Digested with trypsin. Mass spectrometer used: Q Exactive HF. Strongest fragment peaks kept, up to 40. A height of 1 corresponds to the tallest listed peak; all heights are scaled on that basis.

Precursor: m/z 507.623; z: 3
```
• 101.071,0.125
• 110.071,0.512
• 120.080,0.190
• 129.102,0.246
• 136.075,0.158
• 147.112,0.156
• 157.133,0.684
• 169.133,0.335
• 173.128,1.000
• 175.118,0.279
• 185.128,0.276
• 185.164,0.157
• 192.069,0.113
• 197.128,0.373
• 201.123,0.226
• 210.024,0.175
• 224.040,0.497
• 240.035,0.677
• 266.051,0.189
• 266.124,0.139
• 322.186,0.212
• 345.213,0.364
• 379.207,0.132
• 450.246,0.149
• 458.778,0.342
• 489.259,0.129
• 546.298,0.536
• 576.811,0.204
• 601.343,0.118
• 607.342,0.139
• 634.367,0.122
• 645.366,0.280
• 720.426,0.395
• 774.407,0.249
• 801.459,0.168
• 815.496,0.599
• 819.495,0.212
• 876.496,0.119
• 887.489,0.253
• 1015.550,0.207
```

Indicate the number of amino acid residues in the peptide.
14 residues.

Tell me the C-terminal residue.
R (arginine).

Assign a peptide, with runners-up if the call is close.
1. ALALHQIEVGNISR [almost certain, 99%]

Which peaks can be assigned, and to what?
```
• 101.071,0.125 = immonium Q
• 110.071,0.512 = immonium H
• 120.080,0.190 = ?
• 129.102,0.246 = ?
• 136.075,0.158 = ?
• 147.112,0.156 = ?
• 157.133,0.684 = a2
• 169.133,0.335 = ?
• 173.128,1.000 = ?
• 175.118,0.279 = y1
• 185.128,0.276 = b2
• 185.164,0.157 = ?
• 192.069,0.113 = ?
• 197.128,0.373 = ?
• 201.123,0.226 = ?
• 210.024,0.175 = ?
• 224.040,0.497 = ?
• 240.035,0.677 = ?
• 266.051,0.189 = ?
• 266.124,0.139 = ?
• 322.186,0.212 = int ALH
• 345.213,0.364 = ?
• 379.207,0.132 = int LHQ
• 450.246,0.149 = int ALHQ
• 458.778,0.342 = ?
• 489.259,0.129 = ?
• 546.298,0.536 = y5
• 576.811,0.204 = y10^2
• 601.343,0.118 = ?
• 607.342,0.139 = ?
• 634.367,0.122 = b6
• 645.366,0.280 = y6
• 720.426,0.395 = ?
• 774.407,0.249 = y7
• 801.459,0.168 = ?
• 815.496,0.599 = ?
• 819.495,0.212 = ?
• 876.496,0.119 = b8
• 887.489,0.253 = y8
• 1015.550,0.207 = y9
```
Another precursor seems to contribute: VPVIYVPTK [z=2] - 147.112 y1; 197.128 b2; 345.213 y3; 607.342 y5; 720.426 y6; 819.495 y7